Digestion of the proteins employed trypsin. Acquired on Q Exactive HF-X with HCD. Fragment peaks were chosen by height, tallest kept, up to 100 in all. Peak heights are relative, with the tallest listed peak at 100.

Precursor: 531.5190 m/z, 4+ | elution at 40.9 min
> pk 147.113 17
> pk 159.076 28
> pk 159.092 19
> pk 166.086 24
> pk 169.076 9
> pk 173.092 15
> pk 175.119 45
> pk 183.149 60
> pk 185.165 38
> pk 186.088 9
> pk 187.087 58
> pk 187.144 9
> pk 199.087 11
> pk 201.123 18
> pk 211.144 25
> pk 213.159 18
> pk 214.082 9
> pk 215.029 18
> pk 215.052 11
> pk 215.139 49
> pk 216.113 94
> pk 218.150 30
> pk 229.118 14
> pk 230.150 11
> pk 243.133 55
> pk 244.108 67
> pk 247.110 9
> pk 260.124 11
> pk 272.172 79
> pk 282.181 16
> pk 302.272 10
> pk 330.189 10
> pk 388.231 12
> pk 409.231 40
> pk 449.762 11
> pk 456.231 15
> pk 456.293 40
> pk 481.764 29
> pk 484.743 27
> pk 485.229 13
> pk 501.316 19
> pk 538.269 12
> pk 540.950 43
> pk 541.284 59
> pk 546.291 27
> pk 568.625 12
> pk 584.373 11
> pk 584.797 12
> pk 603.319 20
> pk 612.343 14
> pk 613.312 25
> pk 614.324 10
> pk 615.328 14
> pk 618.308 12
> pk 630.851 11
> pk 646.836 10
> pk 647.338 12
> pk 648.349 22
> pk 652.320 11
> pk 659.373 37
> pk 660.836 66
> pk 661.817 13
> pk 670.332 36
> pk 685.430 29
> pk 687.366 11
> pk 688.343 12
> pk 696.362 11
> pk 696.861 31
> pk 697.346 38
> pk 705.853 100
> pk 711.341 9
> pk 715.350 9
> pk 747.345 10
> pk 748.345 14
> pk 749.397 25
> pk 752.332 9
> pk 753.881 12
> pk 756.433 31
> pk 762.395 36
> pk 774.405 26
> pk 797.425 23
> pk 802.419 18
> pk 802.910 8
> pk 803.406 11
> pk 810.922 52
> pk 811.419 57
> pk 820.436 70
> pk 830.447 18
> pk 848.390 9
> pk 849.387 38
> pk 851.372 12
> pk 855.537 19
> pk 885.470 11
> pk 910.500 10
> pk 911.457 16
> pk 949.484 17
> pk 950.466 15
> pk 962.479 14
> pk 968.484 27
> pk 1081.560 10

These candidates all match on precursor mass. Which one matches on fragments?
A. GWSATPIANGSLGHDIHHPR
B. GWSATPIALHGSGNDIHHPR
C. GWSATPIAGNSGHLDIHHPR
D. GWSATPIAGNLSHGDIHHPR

Answer: A

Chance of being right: 0.99
Peak labels:
mz,ion
159.076,internal SA
159.092,immonium W
173.092,internal AT
175.119,y1
183.149,internal PI-CO
186.088,internal AN
201.123,internal SL
211.144,internal PI
216.113,a2
229.118,internal DI
244.108,b2
260.124,internal SAT
272.172,y2
282.181,internal PIA
330.189,y5^2
409.231,y3
456.231,y7^2
484.743,y8^2
540.950,y15^3
541.284,y9^2
546.291,y4
584.797,y10^2
613.312,y11^2
659.373,y5
661.817,y12-NH3^2
670.332,y12^2
697.346,y13-NH3^2
705.853,y13^2
753.881,y14-NH3^2
762.395,y14^2
774.405,y6
810.922,y15^2
811.419,y15^2 M+1
911.457,y7
950.466,y8-H2O
968.484,y8
1081.560,y9